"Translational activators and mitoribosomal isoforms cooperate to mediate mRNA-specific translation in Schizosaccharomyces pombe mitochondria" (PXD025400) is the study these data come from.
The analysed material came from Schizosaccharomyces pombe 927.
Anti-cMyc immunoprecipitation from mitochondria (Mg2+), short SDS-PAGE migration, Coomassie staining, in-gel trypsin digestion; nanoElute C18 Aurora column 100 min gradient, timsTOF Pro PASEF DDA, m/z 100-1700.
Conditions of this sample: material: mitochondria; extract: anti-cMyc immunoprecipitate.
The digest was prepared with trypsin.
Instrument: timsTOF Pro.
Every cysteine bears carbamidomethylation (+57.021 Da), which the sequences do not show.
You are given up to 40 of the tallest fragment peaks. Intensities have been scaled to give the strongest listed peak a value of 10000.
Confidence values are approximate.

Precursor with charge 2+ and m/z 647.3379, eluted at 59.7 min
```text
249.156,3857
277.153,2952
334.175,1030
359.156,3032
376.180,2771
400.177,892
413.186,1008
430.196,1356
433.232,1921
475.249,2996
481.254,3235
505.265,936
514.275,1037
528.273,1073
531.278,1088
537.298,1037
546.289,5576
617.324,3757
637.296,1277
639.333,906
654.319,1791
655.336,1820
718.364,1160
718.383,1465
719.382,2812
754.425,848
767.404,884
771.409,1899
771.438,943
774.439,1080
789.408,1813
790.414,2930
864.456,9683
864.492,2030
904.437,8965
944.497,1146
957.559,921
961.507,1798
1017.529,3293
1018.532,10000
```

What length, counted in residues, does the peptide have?
Residues: 12.

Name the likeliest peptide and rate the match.
- YIIDATAAVNDK (99%)

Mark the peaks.
904.437 (y9); 546.289 (y5); 249.156 (a2); 617.324 (y6); 1017.529 (y10); 359.156 (y3-NH3); 475.249 (y4); 277.153 (b2); 376.180 (y3); 771.409 (y8-H2O); 789.408 (y8); 718.364 (y7); 528.273 (y5-H2O); 505.265 (b4)
Likely co-fragmented peptide: YLGPPIYTSQR [z=2] - 334.175 (b3); 654.319 (y5); 767.404 (y6); 864.456 (y7); 961.507 (y8); 1018.532 (y9)